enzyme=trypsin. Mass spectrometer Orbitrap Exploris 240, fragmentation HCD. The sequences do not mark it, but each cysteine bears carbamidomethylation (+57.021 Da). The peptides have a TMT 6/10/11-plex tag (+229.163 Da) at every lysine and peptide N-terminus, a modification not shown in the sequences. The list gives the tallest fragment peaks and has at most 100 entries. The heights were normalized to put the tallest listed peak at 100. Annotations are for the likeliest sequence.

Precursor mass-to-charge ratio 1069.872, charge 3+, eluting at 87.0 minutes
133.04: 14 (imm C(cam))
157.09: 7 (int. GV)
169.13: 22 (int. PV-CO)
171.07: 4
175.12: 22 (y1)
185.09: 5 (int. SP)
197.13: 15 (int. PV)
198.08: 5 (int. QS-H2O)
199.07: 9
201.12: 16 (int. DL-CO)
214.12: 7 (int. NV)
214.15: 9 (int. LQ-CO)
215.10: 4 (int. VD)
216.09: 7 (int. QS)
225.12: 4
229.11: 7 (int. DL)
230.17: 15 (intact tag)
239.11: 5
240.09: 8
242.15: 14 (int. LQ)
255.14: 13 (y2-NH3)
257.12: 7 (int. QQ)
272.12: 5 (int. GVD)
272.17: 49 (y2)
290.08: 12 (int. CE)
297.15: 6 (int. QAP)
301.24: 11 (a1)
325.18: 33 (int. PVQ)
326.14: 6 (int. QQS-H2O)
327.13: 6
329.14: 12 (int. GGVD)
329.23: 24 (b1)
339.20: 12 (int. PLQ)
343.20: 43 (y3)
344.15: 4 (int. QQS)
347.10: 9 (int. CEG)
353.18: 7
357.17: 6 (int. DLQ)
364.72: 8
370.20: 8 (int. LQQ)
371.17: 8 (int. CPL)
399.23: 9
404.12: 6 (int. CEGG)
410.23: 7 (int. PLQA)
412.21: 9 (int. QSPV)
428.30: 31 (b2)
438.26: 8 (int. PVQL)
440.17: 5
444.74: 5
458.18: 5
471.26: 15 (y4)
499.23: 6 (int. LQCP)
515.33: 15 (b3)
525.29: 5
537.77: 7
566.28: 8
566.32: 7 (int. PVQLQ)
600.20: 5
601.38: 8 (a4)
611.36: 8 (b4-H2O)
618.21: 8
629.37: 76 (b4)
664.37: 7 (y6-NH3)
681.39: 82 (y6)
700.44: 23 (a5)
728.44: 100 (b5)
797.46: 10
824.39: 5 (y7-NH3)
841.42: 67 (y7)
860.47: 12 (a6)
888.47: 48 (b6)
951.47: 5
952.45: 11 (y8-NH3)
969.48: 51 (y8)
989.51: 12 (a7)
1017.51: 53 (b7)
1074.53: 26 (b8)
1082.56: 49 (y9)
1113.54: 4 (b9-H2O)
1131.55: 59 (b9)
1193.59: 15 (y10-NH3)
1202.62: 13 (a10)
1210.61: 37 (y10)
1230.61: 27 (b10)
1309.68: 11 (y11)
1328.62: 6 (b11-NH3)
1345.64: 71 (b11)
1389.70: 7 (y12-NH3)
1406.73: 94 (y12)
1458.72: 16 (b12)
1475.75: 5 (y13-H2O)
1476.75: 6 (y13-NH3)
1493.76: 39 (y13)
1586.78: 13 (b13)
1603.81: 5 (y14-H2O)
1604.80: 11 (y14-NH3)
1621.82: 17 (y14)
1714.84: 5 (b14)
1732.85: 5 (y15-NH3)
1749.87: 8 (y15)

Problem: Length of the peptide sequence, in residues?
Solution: The peptide has 27 residues.

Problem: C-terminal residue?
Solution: R, that is, arginine.

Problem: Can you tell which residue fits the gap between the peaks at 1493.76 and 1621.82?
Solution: The two peaks differ by 128.06; this matches glutamine (Q), residue mass 128.06.

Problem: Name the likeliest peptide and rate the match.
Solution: VVSNVCEGGVDLQQSPVQLQCPLQAPR [0.99]

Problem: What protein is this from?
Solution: VPS10 domain-containing receptor SorCS2 (Sorcs2, Q9EPR5), residues 755 to 781.

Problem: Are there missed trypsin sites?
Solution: No missed cleavages.

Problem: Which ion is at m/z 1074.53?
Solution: The ion b8 accounts for m/z 1074.53: the first 8 residues (VVSNVCEG), charge 1+.

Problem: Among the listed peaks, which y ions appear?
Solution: y1, y2, y3, y4, y6, y7, y8, y9, y10, y11, y12, y13, y14 and y15.